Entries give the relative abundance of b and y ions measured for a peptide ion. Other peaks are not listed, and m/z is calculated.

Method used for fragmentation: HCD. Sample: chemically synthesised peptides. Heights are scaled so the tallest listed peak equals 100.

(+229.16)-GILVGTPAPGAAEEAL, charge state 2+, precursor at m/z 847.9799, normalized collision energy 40
  productMz = 132.102; intensity = 12; ann = y1
  productMz = 203.139; intensity = 5; ann = y2
  productMz = 287.192; intensity = 21; ann = b1
  productMz = 400.276; intensity = 65; ann = b2
  productMz = 513.360; intensity = 100; ann = b3
  productMz = 612.428; intensity = 70; ann = b4
  productMz = 669.450; intensity = 59; ann = b5
  productMz = 757.373; intensity = 5; ann = y8
  productMz = 770.497; intensity = 83; ann = b6
  productMz = 867.550; intensity = 3; ann = b7
  productMz = 938.587; intensity = 51; ann = b8
  productMz = 1092.661; intensity = 3; ann = b10
  productMz = 1163.699; intensity = 3; ann = b11

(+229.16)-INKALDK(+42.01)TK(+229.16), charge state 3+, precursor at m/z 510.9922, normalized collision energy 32
  productMz = 293.200; intensity = 58; ann = b3^2
  productMz = 324.218; intensity = 13; ann = y3^2
  productMz = 328.718; intensity = 13; ann = b4^2
  productMz = 376.276; intensity = 54; ann = y1
  productMz = 381.732; intensity = 5; ann = y4^2
  productMz = 385.260; intensity = 4; ann = b5^2
  productMz = 438.274; intensity = 4; ann = y5^2
  productMz = 442.774; intensity = 4; ann = b6^2
  productMz = 457.297; intensity = 1; ann = b2
  productMz = 477.323; intensity = 100; ann = y2
  productMz = 527.827; intensity = 3; ann = b7^2
  productMz = 578.350; intensity = 2; ann = b8^2
  productMz = 585.392; intensity = 11; ann = b3
  productMz = 647.429; intensity = 37; ann = y3
  productMz = 656.429; intensity = 31; ann = b4
  productMz = 762.456; intensity = 74; ann = y4
  productMz = 769.513; intensity = 8; ann = b5
  productMz = 875.540; intensity = 10; ann = y5
  productMz = 884.540; intensity = 7; ann = b6
  productMz = 946.577; intensity = 2; ann = y6

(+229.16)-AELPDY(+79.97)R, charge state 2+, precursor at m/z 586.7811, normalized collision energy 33
  productMz = 175.119; intensity = 6; ann = y1
  productMz = 301.207; intensity = 6; ann = b1
  productMz = 418.149; intensity = 100; ann = y2
  productMz = 430.250; intensity = 16; ann = b2
  productMz = 543.334; intensity = 20; ann = b3
  productMz = 630.228; intensity = 6; ann = y4
  productMz = 743.312; intensity = 6; ann = y5
  productMz = 755.414; intensity = 55; ann = b5
  productMz = 872.355; intensity = 1; ann = y6
  productMz = 998.443; intensity = 2; ann = b6